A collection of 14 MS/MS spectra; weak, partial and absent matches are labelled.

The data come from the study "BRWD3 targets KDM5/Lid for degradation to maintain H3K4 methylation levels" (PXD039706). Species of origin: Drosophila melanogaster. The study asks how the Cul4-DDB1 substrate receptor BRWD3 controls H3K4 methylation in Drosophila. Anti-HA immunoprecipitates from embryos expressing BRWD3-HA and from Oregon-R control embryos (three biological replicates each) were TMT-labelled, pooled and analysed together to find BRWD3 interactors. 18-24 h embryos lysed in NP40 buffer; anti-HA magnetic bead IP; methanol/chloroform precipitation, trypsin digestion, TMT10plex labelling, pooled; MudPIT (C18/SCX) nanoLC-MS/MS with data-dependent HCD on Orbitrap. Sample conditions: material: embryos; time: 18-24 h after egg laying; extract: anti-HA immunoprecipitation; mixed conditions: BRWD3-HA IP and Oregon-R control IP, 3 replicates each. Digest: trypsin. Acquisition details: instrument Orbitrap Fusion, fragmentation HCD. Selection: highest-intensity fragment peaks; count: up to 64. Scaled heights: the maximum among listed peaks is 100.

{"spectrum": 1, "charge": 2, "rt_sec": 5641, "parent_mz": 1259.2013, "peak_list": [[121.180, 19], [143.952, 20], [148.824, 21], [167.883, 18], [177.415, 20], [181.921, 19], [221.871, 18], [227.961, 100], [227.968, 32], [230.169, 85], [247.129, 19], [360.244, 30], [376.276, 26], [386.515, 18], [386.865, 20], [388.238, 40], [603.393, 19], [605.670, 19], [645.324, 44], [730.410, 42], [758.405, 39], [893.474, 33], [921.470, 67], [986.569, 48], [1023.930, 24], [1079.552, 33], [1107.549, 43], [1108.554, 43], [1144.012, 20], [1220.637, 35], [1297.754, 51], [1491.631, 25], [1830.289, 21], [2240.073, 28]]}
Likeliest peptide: [+229.1629]-GTPC[+57.0215]IYWLPLTPEAIAEK[+229.1629]
Estimated confidence: good
Other possibilities: -
Molecular formula: C112[13C]8H187N23[15N]2O31S
Precursor error: +5.0 ppm
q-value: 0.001
Residues whose order the peaks leave open: G1-T2, P3-C4, P9-T11, P12-E17
Identified fragments: intact tag = 230.169, b6 = 921.470, y10 = 1297.754, y7 = 986.569, b4 = 645.324, b7 13C = 1108.554, b7 = 1107.549, a5 = 730.410, b2 = 388.238, b5 = 758.405, b8 = 1220.637, a7 = 1079.552, a6 = 893.474, a2 = 360.244, y1 = 376.276

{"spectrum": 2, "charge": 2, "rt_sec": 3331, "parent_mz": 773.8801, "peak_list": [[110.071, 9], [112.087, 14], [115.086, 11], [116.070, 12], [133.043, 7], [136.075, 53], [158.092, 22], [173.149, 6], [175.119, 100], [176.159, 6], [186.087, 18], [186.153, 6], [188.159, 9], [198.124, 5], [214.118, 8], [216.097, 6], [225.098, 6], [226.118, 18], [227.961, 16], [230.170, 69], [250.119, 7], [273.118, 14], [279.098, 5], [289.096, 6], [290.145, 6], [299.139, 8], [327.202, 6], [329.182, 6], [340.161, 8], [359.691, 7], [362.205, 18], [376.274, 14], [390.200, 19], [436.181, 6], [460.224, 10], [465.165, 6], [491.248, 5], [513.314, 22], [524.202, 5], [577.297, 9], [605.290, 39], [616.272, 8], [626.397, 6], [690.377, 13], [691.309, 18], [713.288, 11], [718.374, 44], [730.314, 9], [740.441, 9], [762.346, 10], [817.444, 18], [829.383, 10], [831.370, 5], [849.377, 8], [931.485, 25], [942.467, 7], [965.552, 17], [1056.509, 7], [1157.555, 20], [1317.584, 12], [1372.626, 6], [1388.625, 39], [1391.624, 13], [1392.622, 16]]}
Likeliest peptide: [+229.1629]-C[+57.0215]TNLVNYYDR
Estimated confidence: firm
Other possibilities: -
Molecular formula: C64[13C]4H104N17[15N]O21S
Precursor error: +0.5 ppm
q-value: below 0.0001
Residues whose order the peaks leave open: none
Identified fragments: y1 = 175.119, intact tag = 230.170, immonium Y = 136.075, b4 = 718.374, b3 = 605.290, b6 = 931.485, y1-NH3 = 158.092, y9 = 1157.555, b1 = 390.200, a1 = 362.205, b5 = 817.444, y2-NH3 = 273.118, immonium R-NH3 = 112.087, a4 = 690.377, y5-NH3 = 713.288, y6 = 829.383, y5 = 730.314, a3 = 577.297, y4 = 616.272, VN internal = 214.118, immonium C(cam) = 133.043, y8 = 1056.509, y7 = 942.467, TN internal = 216.097, y2 = 290.145, y3-NH3 = 436.181, TNL internal = 329.182, b9 = 1372.626, NLV internal = 327.202, b2 = 491.248, YD internal = 279.098

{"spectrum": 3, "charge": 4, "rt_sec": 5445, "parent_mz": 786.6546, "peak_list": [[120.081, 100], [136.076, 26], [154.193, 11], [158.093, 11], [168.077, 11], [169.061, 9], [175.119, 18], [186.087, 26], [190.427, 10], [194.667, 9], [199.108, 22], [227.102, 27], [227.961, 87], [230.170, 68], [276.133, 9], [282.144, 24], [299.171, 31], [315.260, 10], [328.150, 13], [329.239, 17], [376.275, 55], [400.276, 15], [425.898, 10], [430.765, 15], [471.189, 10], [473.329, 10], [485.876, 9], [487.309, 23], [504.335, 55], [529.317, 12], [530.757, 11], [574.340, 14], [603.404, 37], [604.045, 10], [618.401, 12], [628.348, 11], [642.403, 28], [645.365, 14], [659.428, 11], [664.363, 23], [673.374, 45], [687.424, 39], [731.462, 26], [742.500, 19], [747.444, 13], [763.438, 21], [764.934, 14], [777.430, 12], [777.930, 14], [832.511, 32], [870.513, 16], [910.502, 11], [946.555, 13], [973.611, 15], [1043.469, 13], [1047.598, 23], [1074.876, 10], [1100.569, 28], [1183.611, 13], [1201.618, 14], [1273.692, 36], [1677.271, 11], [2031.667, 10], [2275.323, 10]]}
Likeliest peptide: [+229.1629]-AVEILDDDTFLGSETNGNLFVC[+57.0215]QK[+229.1629]
Estimated confidence: good
Other possibilities: -
Molecular formula: C132[13C]8H221N31[15N]2O46S
Precursor error: -0.2 ppm
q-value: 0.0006
Residues whose order the peaks leave open: A1-V2, L5-D6, F10-L19
Identified fragments: immonium F = 120.081, intact tag = 230.170, y1 = 376.275, y2 = 504.335, b4 = 642.403, b8 = 1100.569, y3 = 664.363, y2-NH3 = 487.309, y4 = 763.438, b6 = 870.513, b2 = 400.276, b9 = 1201.618, b9-H2O = 1183.611, b3 = 529.317, y5 = 910.502

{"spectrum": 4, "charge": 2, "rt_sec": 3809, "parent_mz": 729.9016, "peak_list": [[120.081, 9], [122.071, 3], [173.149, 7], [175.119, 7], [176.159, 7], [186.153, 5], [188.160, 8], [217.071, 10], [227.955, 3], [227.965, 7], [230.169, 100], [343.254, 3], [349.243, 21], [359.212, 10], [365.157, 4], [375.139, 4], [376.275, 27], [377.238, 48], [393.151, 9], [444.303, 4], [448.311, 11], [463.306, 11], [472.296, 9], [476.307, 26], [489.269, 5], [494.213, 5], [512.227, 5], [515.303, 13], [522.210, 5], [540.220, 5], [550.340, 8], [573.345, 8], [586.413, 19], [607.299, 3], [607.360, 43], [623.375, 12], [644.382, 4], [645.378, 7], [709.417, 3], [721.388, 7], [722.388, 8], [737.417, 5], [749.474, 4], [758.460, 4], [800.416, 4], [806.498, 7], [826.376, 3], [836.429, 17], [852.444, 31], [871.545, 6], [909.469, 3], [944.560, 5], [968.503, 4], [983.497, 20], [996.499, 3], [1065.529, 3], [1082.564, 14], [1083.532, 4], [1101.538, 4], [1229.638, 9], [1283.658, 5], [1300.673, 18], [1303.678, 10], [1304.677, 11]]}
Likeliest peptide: [+229.1629]-FVFNDGSSK[+229.1629]
Estimated confidence: firm
Other possibilities: -
Molecular formula: C61[13C]8H105N13[15N]2O19
Precursor error: -2.3 ppm
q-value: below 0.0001
Residues whose order the peaks leave open: none
Identified fragments: intact tag = 230.169, b1 = 377.238, y4 = 607.360, b5 = 852.444, y1 = 376.275, b2 = 476.307, a1 = 349.243, y7 = 983.497, y6 = 836.429, y8 = 1082.564, b3 = 623.375, y2 = 463.306, a2 = 448.311, immonium F = 120.081, y5 = 722.388, y3 = 550.340, precursor-NH3++ = 721.388, b4 = 737.417, a7 = 968.503, b8 = 1083.532, b6 = 909.469, b8-H2O = 1065.529, b7 = 996.499

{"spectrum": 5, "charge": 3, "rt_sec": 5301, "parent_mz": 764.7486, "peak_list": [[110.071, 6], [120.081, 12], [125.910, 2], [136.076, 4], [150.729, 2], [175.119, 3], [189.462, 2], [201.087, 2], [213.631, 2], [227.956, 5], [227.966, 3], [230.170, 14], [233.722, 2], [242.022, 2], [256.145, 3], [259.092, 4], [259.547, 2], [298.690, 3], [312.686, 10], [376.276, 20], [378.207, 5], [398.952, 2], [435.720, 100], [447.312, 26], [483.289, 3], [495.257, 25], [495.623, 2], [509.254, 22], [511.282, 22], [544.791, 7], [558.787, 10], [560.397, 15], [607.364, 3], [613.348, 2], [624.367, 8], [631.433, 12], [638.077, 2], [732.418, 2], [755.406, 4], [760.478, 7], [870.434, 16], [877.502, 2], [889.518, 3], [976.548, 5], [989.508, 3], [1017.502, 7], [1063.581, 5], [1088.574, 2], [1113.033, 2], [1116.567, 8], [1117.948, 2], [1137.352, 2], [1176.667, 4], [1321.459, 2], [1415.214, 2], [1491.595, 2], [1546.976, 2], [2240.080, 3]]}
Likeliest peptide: [+229.1629]-SGHIMDFVISSEEAIAK[+229.1629]
Estimated confidence: firm
Other possibilities: -
Molecular formula: C96[13C]8H168N22[15N]2O31S
Precursor error: +0.1 ppm
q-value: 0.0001
Residues whose order the peaks leave open: S1-H3
Identified fragments: b6++ = 435.720, y2 = 447.312, b3 = 511.282, b7++ = 509.254, y1 = 376.276, b6 = 870.434, y3 = 560.397, intact tag = 230.170, y4 = 631.433, immonium F = 120.081, b4++ = 312.686, b8++ = 558.787, b4 = 624.367, b8 = 1116.567, y5 = 760.478, b7 = 1017.502, immonium H = 110.071, b5++ = 378.207, y8 = 1063.581, y7 = 976.548, EE internal = 259.092, b5 = 755.406, y9 = 1176.667, b3++ = 256.145, a3 = 483.289, a7 = 989.508, y6 = 889.518, a8 = 1088.574, EA internal = 201.087

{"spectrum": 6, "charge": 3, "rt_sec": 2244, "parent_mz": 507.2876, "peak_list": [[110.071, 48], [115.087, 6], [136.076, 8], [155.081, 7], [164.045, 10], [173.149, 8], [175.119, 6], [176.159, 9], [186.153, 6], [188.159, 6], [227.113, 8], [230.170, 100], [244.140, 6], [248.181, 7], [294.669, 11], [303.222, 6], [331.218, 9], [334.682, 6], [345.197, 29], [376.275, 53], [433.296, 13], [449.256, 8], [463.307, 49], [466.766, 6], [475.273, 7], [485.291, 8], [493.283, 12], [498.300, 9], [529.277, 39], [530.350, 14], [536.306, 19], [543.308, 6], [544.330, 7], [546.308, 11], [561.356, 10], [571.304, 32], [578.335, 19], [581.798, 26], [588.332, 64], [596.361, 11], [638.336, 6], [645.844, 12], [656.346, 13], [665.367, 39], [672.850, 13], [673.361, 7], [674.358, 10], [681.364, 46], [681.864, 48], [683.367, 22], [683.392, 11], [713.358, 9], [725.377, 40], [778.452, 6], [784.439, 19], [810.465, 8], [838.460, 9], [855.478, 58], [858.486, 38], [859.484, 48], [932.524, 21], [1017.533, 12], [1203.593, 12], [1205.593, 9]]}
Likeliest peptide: [+229.1629]-DSRPGLSDSK[+229.1629]
Estimated confidence: firm
Other possibilities: -
Molecular formula: C58[13C]8H112N16[15N]2O22
Precursor error: +0.1 ppm
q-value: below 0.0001
Residues whose order the peaks leave open: S2-R3, P4-G5
Identified fragments: intact tag = 230.170, b3 = 588.332, y1 = 376.275, y2 = 463.307, b5-NH3 = 725.377, b8++ = 529.277, y4 = 665.367, b3-NH3 = 571.304, b1 = 345.197, y7 = 932.524, y3 = 578.335, y8-NH3++ = 536.306, b3++ = 294.669, b6-NH3 = 838.460, PG internal = 155.081, y7++ = 466.766, SR internal = 244.140, y5 = 778.452, b4-NH3++ = 334.682

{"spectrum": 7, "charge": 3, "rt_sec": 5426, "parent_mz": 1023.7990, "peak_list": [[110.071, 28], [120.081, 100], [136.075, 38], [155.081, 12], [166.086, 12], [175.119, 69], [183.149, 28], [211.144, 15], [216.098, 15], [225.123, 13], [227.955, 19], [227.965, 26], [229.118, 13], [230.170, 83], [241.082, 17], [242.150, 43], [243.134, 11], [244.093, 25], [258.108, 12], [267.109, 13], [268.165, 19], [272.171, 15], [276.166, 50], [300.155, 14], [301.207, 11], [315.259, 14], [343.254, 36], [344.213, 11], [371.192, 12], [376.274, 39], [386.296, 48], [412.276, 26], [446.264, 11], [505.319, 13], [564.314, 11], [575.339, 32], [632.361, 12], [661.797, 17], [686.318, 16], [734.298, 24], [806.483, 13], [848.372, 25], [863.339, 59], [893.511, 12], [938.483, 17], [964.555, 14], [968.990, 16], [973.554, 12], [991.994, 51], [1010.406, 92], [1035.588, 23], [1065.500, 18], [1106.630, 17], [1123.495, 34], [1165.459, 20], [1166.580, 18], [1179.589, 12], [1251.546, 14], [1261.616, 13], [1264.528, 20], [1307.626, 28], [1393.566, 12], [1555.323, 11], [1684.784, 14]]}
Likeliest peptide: [+229.1629]-NC[+57.0215]DDEFLQALQLEVSDDAEEQDTR
Estimated confidence: firm
Other possibilities: -
Molecular formula: C123[13C]4H198N33[15N]O52S
Precursor error: +1.0 ppm
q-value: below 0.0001
Residues whose order the peaks leave open: C2-D4, A9-L12, S15-D17, A18-D22
Identified fragments: immonium F = 120.081, b6 = 1010.406, intact tag = 230.170, y1 = 175.119, b5 = 863.339, y2 = 276.166, b7 = 1123.495, y7 = 848.372, b4 = 734.298, y10 = 1165.459, y11 = 1264.528, b8 = 1251.546, y12 = 1393.566, QLE internal = 371.192, b1 = 344.213

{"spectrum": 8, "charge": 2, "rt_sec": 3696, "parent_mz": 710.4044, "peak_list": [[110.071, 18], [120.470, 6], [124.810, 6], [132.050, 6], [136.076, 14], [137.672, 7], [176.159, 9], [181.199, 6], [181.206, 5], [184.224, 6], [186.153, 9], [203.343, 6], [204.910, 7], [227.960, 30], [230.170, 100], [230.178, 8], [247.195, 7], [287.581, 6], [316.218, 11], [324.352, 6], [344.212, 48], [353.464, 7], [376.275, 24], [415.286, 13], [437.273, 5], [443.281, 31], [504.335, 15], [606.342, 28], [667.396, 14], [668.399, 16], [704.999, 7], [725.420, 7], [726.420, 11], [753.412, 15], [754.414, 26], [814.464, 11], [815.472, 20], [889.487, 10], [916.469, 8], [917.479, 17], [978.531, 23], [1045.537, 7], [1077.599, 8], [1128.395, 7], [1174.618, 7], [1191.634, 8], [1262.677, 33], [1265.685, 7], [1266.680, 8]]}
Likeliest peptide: [+229.1629]-NVYFYQK[+229.1629]
Estimated confidence: firm
Other possibilities: -
Molecular formula: C63[13C]8H104N12[15N]2O16
Precursor error: -1.5 ppm
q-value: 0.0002
Residues whose order the peaks leave open: none
Identified fragments: intact tag = 230.170, b1 = 344.212, b2 = 443.281, b3 = 606.342, y1 = 376.275, y2 = 504.335, b4 = 753.412, immonium Y = 136.076, y3 = 667.396, a2 = 415.286, a1 = 316.218, y4 = 814.464, b5 = 916.469, a4 = 725.420

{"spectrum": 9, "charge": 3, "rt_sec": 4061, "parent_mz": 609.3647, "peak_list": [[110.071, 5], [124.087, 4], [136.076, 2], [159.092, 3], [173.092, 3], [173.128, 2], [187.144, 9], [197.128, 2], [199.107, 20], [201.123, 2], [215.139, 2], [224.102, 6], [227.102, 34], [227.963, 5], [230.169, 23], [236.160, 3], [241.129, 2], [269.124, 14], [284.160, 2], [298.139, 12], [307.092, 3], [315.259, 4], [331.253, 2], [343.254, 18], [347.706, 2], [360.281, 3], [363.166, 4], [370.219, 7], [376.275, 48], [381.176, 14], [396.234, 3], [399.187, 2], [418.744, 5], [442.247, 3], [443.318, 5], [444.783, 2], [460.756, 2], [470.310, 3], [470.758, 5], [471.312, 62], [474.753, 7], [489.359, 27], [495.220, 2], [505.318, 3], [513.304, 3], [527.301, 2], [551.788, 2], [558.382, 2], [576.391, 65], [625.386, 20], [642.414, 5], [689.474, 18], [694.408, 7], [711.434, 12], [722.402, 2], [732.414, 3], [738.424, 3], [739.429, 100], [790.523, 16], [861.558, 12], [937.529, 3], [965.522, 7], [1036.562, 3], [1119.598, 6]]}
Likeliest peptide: [+229.1629]-LQPGNPEATLSLK[+229.1629]
Estimated confidence: firm
Other possibilities: -
Molecular formula: C76[13C]8H142N18[15N]2O24
Precursor error: +0.4 ppm
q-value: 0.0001
Residues whose order the peaks leave open: P3-G4, P6-E7
Identified fragments: b5 = 739.429, y3 = 576.391, b2 = 471.312, y1 = 376.275, PE internal = 227.102, y2 = 489.359, intact tag = 230.169, b4 = 625.386, PE-CO internal = 199.107, b1 = 343.254, y4 = 689.474, y5 = 790.523, PGN internal = 269.124, PEA internal = 298.139, y6 = 861.558, a5 = 711.434, TL-CO internal = 187.144, b7 = 965.522, b9-H2O = 1119.598, a2 = 443.318, a1 = 315.259, b8 = 1036.562, AT internal = 173.092, a7 = 937.529, LS-CO internal = 173.128, TL internal = 215.139, y3-H2O = 558.382, TL-H2O internal = 197.128, PEAT internal = 399.187, b5-NH3 = 722.402, PGNPE internal = 495.220, LS internal = 201.123

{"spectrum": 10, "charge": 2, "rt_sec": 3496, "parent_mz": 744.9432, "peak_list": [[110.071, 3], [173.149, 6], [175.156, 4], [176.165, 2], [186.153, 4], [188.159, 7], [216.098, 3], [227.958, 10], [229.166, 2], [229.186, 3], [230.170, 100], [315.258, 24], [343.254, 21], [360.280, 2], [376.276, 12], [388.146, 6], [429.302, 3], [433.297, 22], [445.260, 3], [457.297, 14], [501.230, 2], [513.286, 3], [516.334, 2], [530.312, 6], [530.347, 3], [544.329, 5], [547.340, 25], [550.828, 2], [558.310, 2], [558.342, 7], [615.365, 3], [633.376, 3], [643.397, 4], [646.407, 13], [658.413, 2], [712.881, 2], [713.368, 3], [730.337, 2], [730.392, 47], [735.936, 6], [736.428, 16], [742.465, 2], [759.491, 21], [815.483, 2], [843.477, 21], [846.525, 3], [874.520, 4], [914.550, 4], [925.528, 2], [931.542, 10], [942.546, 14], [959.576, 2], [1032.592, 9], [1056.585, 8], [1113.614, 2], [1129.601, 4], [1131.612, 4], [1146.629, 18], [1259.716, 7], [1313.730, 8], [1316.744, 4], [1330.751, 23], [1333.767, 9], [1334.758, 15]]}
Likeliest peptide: [+229.1629]-INTGDLVNGK[+229.1629]
Estimated confidence: firm
Other possibilities: -
Molecular formula: C59[13C]8H115N15[15N]2O20
Precursor error: +0.3 ppm
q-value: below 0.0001
Residues whose order the peaks leave open: none
Identified fragments: intact tag = 230.170, b5 = 730.392, y3 = 547.340, a1 = 315.258, y2 = 433.297, b6 = 843.477, y5 = 759.491, b1 = 343.254, y9 = 1146.629, precursor-NH3++ = 736.428, b2 = 457.297, b7 = 942.546, y4 = 646.407, y1 = 376.276, y7 = 931.542, y8 = 1032.592, b8 = 1056.585, b3 = 558.342, precursor-H2O++ = 735.936, y3-NH3 = 530.312, NTGD internal = 388.146, a7 = 914.550, y9-NH3 = 1129.601, y6 = 874.520, b4 = 615.365, a3 = 530.347, a2 = 429.302, NT internal = 216.098, b5-NH3 = 713.368, y5-NH3 = 742.465, b9 = 1113.614, a6 = 815.483

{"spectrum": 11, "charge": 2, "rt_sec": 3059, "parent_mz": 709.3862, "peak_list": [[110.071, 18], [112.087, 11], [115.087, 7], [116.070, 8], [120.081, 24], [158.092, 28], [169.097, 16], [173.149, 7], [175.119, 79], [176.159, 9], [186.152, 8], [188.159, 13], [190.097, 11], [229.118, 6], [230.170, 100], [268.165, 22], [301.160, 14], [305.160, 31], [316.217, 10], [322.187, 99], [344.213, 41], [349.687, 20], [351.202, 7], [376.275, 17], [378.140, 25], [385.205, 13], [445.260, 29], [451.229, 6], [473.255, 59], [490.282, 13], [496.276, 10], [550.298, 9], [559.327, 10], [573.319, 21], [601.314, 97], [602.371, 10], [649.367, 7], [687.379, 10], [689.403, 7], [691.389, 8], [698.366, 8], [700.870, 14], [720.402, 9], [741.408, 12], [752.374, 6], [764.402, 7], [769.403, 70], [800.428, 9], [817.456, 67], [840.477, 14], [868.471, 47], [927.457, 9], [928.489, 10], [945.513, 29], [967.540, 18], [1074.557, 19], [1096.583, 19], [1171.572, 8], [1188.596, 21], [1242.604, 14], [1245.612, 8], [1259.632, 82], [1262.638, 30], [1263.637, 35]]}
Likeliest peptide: [+229.1629]-NEQPAVVEFR
Estimated confidence: firm
Other possibilities: -
Molecular formula: C60[13C]4H101N16[15N]O19
Precursor error: +1.0 ppm
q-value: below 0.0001
Residues whose order the peaks leave open: none
Identified fragments: intact tag = 230.170, y2 = 322.187, b3 = 601.314, y1 = 175.119, b5 = 769.403, y7 = 817.456, b2 = 473.255, b6 = 868.471, b1 = 344.213, y2-NH3 = 305.160, y8 = 945.513, a2 = 445.260, y1-NH3 = 158.092, immonium F = 120.081, PAV internal = 268.165, a3 = 573.319, y9 = 1074.557, b8 = 1096.583, b7 = 967.540, PA internal = 169.097, precursor-NH3++ = 700.870, a6 = 840.477, a5 = 741.408, immonium R-NH3 = 112.087, a1 = 316.217, PAVVE internal = 496.276, y8-NH3 = 928.489, y7-NH3 = 800.428, y4 = 550.298, y6 = 720.402, b4 = 698.366, y5 = 649.367, VE internal = 229.118, y3 = 451.229, b5-NH3 = 752.374

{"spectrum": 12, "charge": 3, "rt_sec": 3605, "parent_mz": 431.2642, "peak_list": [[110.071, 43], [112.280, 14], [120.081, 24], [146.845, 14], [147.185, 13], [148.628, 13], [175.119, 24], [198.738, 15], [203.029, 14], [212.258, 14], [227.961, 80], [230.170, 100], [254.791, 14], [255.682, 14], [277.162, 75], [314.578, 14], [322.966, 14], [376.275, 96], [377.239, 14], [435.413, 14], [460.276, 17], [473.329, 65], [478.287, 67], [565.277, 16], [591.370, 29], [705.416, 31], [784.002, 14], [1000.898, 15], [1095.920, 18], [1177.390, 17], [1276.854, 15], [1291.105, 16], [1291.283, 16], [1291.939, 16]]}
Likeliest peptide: [+229.1629]-FTLNNPK[+229.1629]
Estimated confidence: firm
Other possibilities: -
Molecular formula: C54[13C]8H100N12[15N]2O15
Precursor error: +0.5 ppm
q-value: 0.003
Residues whose order the peaks leave open: none
Identified fragments: intact tag = 230.170, y1 = 376.275, b2 = 478.287, y2 = 473.329, b4 = 705.416, b3 = 591.370, immonium F = 120.081, b2-H2O = 460.276, b1 = 377.239

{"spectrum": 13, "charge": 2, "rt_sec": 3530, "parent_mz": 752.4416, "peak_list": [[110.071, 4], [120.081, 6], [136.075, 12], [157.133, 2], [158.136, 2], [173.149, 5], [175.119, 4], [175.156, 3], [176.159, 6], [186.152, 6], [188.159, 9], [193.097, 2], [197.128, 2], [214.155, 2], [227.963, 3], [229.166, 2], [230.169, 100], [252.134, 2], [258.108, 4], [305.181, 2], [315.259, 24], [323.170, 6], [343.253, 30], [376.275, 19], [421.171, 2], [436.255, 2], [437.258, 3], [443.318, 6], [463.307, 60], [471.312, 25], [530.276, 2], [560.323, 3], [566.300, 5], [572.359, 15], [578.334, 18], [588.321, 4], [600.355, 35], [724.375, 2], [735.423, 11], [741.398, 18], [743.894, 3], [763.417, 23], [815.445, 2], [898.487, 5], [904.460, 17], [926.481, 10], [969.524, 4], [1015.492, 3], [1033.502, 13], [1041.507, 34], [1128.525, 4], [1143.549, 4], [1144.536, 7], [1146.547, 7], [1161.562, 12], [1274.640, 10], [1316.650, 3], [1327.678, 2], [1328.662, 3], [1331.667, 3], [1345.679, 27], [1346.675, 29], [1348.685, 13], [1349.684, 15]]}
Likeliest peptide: [+229.1629]-GTAELNALEK[+229.1629]
Estimated confidence: tentative
Other possibilities: -
Identified fragments: intact tag = 230.169, y9-H2O++ = 600.355, y1 = 376.275, b4 = 588.321, a4 = 560.323, b6 = 815.445

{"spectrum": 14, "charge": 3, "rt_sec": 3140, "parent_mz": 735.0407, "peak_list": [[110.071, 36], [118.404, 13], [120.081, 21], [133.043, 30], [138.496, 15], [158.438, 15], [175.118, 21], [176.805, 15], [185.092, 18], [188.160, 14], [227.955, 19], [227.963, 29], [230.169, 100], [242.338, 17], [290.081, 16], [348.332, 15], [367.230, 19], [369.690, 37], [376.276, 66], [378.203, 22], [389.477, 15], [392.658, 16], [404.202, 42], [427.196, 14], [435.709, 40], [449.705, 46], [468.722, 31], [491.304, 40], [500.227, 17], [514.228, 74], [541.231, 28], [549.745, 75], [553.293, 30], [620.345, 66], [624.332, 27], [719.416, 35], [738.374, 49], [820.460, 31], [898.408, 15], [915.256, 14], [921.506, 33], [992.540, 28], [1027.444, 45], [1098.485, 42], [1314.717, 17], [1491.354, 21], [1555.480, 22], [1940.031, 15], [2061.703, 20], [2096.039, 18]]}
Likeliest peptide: [+229.1629]-HGEANC[+57.0215]EAIATTVEDK[+229.1629]
Estimated confidence: firm
Other possibilities: -
Molecular formula: C86[13C]8H153N23[15N]2O33S
Precursor error: +0.5 ppm
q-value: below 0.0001
Residues whose order the peaks leave open: G2-E3
Identified fragments: intact tag = 230.169, b8++ = 549.745, b7++ = 514.228, y1 = 376.276, y3 = 620.345, b5 = 738.374, b6++ = 449.705, b7 = 1027.444, b8 = 1098.485, y2 = 491.304, b5++ = 369.690, immonium H = 110.071, y4 = 719.416, y6 = 921.506, y5 = 820.460, immonium C(cam) = 133.043, b3 = 553.293, y7 = 992.540, b8-NH3++ = 541.231, b4 = 624.332, b1 = 367.230, C[+57.0215]E internal = 290.081, b6 = 898.408